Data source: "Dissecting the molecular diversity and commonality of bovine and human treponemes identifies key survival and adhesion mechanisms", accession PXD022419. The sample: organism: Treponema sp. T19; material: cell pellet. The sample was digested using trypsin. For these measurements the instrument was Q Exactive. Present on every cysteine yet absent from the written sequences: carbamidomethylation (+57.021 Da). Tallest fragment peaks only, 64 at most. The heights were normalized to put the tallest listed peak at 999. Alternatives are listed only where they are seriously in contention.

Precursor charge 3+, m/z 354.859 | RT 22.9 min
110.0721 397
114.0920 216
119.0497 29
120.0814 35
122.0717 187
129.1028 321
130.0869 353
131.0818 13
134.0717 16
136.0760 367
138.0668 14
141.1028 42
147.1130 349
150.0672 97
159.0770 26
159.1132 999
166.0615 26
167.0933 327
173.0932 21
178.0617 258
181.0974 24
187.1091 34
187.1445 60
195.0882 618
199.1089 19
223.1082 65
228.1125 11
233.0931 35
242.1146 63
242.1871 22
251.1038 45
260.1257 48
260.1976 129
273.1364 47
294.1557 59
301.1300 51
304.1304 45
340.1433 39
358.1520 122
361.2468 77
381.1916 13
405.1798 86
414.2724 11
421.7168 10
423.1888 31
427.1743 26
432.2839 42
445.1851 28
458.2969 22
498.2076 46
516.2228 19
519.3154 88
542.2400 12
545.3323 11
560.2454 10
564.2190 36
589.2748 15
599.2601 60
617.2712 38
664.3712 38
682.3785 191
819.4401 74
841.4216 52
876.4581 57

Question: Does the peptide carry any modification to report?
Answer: No.

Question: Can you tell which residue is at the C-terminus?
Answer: Lysine, K.

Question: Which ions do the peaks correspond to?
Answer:
- 110.0721: imm(H)
- 129.1028: y1-H2O
- 130.0869: y1-NH3
- 131.0818: internal-SA-CO
- 136.0760: imm(Y)
- 147.1130: y1
- 159.0770: internal-SA
- 159.1132: a2
- 167.0933: internal-GH-CO
- 173.0932: internal-AT
- 187.1091: b2
- 195.0882: internal-GH
- 223.1082: internal-YS-CO
- 233.0931: internal-YS-H2O
- 242.1146: internal-SAT-H2O
- 242.1871: y2-H2O
- 251.1038: internal-YS
- 260.1257: internal-SAT
- 260.1976: y2
- 273.1364: internal-HY-CO
- 294.1557: internal-VGH
- 301.1300: internal-HY
- 358.1520: internal-GHY
- 361.2468: y3
- 381.1916: b4
- 414.2724: y4-H2O
- 423.1888: internal-YSAT
- 432.2839: y4
- 445.1851: internal-GHYS
- 519.3154: y5
- 664.3712: y6-H2O
- 682.3785: y6
- 819.4401: y7
- 876.4581: y8

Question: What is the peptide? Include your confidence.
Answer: SVGHYSATLK (99%)